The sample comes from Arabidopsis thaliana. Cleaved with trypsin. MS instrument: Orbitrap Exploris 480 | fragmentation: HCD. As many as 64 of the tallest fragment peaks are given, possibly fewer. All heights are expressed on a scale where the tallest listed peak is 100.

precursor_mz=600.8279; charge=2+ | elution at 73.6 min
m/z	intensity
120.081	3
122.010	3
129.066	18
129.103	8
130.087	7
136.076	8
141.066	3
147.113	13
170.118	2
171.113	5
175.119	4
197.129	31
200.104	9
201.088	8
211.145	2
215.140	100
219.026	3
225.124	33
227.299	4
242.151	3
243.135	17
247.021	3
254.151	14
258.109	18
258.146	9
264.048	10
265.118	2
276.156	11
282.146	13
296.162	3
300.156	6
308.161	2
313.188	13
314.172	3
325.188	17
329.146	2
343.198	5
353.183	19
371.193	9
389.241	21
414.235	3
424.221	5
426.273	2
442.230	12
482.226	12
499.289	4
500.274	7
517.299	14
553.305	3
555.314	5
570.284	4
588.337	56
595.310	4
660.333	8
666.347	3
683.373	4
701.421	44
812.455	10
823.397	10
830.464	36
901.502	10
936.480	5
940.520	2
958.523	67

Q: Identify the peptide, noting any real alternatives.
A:
#1 ELGAEIAQLEK (almost certain, 99%)

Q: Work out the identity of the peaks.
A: int. GA = 129.07, y1-18 = 129.10, y1-17 = 130.09, y1 = 147.11, int. LG = 171.11, int. AQ = 200.10, int. AE = 201.09, a2 = 215.14, b2-18 = 225.12, int. QL = 242.15, b2 = 243.14, int. GAE = 258.11, y2-18 = 258.15, y2 = 276.16, b3-18 = 282.15, int. AEI-18 = 296.16, b3 = 300.16, int. IAQ = 313.19, int. AEI = 314.17, a4 = 343.20, b4-18 = 353.18, b4 = 371.19, y3 = 389.24, int. IAQL = 426.27, int. EIAQ = 442.23, b5-18 = 482.23, y4-18 = 499.29, y4-17 = 500.27, y4 = 517.30, y5 = 588.34, b6-18 = 595.31, b7-18 = 666.35, y6 = 701.42, y7-18 = 812.46, y7 = 830.46, y8 = 901.50, y9-18 = 940.52, y9 = 958.52